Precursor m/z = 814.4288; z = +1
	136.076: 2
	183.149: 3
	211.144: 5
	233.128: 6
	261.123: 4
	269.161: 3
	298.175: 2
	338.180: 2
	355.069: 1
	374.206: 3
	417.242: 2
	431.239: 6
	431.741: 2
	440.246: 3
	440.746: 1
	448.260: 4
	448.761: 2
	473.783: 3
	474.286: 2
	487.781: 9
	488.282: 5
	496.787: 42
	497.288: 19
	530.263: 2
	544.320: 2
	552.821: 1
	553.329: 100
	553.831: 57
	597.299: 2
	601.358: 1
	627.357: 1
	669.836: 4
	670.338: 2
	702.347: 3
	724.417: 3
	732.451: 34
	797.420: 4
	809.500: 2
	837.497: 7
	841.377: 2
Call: LPSSSGPGL, probability 85%
Calculated monoisotopic mass: 813.4232 Da
Protein match: Calcineurin-binding protein cabin-1 (CABIN1, Q9Y6J0)
Residues: 1337-1345
Taxon: Homo sapiens
Observed mass: 813.422 Da
Order taken from the database: L1-P2, S4-L9
Ions assigned:
m/z 183.15: a2
m/z 211.14: b2
m/z 298.18: b3
m/z 797.42: prec-NH3

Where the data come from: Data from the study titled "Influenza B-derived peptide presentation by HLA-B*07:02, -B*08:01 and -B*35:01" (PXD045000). Derived from Homo sapiens. Sample conditions: strain: C1R.B*07:02; material: B-lymphoblastoid cells; genotype: transfected with HLA-B*07:02; treatment: uninfected; extract: HLA class I peptides immunopurified with W6/32 antibody; fraction: pool 1. These peptides were analyzed without prior protease digestion. Analysis was carried out on Q Exactive.